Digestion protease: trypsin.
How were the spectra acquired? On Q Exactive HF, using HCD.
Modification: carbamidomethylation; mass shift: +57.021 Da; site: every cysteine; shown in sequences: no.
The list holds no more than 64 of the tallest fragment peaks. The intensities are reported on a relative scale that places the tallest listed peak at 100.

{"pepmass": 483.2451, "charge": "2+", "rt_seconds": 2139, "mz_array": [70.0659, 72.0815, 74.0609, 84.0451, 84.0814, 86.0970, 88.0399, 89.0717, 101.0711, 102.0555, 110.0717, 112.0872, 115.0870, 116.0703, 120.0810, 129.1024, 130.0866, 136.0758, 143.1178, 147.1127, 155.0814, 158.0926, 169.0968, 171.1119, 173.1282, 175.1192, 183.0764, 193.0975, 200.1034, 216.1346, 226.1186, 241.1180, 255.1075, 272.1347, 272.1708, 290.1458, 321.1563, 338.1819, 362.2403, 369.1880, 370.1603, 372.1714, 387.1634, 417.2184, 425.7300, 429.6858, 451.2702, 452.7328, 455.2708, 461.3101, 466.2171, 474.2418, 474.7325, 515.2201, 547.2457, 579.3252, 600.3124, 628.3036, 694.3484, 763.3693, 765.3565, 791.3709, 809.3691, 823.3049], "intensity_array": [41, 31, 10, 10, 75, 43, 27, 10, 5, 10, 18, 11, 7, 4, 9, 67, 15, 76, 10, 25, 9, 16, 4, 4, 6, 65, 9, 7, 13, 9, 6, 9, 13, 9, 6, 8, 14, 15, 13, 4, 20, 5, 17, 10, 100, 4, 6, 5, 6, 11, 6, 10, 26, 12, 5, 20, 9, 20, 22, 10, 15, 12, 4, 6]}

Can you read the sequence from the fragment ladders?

The precursor, m/z 483.2451 with charge state 2+, has neutral mass 964.476 Da.

From the C-terminus, the y series, with water plus one proton (19.018) as its origin:
y1 175.1192: +156.1014 = R
y2 338.1819: +163.0627 = Y
y3 451.2702: +113.0883 = L/I
y4 579.3252: +128.0550 = Q
y5 694.3484: +115.0232 = D
Mass difference, last y ion to MH+: 271.13 = a mass that would fit D + R

With a proton (1.007) as the starting point, the b ladder from the N-terminus reads:
b2 272.1347: +271.1274 = a mass that would fit D + R
b3 387.1634: +115.0287 = D
b4 515.2201: +128.0567 = Q
b5 628.3036: +113.0835 = L/I
b6 791.3709: +163.0673 = Y
Last b -> MH+ - H2O (whole peptide): 156.10 = R

Partial sequence: [271.1274 Da]DQLYR. I and L are not distinguished.

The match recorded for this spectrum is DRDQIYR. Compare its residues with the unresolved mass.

- DR: calculated 271.128, observed 271.1274
Whole peptide: calculated 964.473 Da, measured 964.476.

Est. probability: 99%
Fragment assignments: 84.05 Q-NH3 immonium | 86.10 L/I immonium | 88.04 a1 | 101.07 Q immonium | 112.09 R-NH3 immonium | 136.08 Y immonium | 158.09 y1-NH3 | 175.12 y1 | 255.11 b2-NH3 | 272.13 b2 | 321.16 y2-NH3 | 338.18 y2 | 387.16 b3 | 417.22 y6-NH3^2 | 425.73 y6^2 | 451.27 y3 | 474.24 prec-H2O^2 | 474.73 prec-NH3^2 | 515.22 b4 | 579.33 y4 | 600.31 a5 | 628.30 b5 | 694.35 y5 | 763.37 a6 | 791.37 b6